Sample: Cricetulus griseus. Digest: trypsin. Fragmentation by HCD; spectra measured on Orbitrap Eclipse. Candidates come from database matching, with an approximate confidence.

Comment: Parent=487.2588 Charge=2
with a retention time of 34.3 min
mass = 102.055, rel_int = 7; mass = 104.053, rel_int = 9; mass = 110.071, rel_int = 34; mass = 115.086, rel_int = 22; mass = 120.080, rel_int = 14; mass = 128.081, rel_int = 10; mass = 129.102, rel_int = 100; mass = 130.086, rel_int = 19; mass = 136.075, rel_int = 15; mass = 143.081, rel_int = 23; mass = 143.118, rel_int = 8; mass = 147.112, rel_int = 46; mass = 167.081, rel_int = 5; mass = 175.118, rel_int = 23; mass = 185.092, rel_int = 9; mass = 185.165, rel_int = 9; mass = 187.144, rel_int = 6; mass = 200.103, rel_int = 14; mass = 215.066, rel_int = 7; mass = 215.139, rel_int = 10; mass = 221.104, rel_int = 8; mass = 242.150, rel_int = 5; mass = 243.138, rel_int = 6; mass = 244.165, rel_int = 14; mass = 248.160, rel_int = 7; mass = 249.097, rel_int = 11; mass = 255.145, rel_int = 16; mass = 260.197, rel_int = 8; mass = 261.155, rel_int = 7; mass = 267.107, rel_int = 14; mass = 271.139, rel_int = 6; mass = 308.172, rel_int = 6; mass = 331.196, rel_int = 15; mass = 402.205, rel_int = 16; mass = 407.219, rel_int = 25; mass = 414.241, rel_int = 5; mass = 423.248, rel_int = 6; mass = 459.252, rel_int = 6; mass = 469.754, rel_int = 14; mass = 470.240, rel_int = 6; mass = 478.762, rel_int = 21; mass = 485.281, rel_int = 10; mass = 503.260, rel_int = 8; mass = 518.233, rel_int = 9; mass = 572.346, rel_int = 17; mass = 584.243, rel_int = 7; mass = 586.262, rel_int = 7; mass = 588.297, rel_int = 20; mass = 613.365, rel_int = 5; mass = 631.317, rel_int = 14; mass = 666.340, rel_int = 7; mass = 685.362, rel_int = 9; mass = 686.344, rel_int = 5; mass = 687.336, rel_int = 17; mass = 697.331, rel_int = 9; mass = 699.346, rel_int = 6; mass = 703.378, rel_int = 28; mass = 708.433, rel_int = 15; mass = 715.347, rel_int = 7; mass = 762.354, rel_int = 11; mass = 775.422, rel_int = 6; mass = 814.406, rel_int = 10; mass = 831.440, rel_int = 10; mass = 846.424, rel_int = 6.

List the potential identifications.
* AAQMLQSPK, almost certain, 99%

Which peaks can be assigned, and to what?
104.053: immonium M; 115.086: a2; 129.102: y1-18; 130.086: y1-17; 143.081: b2; 147.112: y1; 244.165: y2; 271.139: b3; 331.196: y3; 407.219: y7-18(2+); 459.252: y4; 572.346: y5; 685.362: y6-18; 686.344: y6-17; 703.378: y6; 814.406: y7-17; 831.440: y7

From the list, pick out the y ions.
y1, y2, y3, y4, y5, y6 and y7.

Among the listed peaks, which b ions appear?
b2 and b3.

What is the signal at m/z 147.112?
m/z 147.112 is identified as y1, representing the last residue (K), charge 1+.